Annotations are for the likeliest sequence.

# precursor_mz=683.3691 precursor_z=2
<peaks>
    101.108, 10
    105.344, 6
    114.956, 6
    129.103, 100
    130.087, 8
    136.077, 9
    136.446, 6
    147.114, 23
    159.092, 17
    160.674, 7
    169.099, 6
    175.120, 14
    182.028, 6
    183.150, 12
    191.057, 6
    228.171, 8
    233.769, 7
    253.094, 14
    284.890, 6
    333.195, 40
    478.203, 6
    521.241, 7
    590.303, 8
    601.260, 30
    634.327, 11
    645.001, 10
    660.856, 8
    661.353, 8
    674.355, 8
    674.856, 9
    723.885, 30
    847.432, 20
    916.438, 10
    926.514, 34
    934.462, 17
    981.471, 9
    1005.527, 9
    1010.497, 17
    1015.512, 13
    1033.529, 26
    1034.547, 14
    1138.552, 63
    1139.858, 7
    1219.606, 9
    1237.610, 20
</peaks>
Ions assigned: 101.108 -> a1, 129.103 -> y1-H2O, 130.087 -> y1-NH3, 136.077 -> Y immonium, 147.114 -> y1, 159.092 -> W immonium, 228.171 -> b2, 333.195 -> y2, 674.355 -> precursor-H2O 2+, 674.856 -> precursor-NH3 2+, 847.432 -> y7, 916.438 -> b9-H2O, 934.462 -> b9, 1010.497 -> y8, 1015.512 -> b10-H2O, 1033.529 -> b10, 1138.552 -> y10, 1219.606 -> b11, 1237.610 -> y11
Rank 1: KVGAYGEQTVWK, probability 99%
Modified residues: none
Error: +10.8 ppm
Matched intensity: 60%
Cleavages seen: 7 of 11
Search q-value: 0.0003

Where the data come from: Experimental condition: material: cells; genotype: wild type; treatment: electron donor: ethanol; dose: 20 mM; medium: sulfate basal medium with cobalt and vitamin B12; time: mid-exponential phase. The proteins were cleaved with trypsin. Acquired on Orbitrap Exploris 480 with HCD.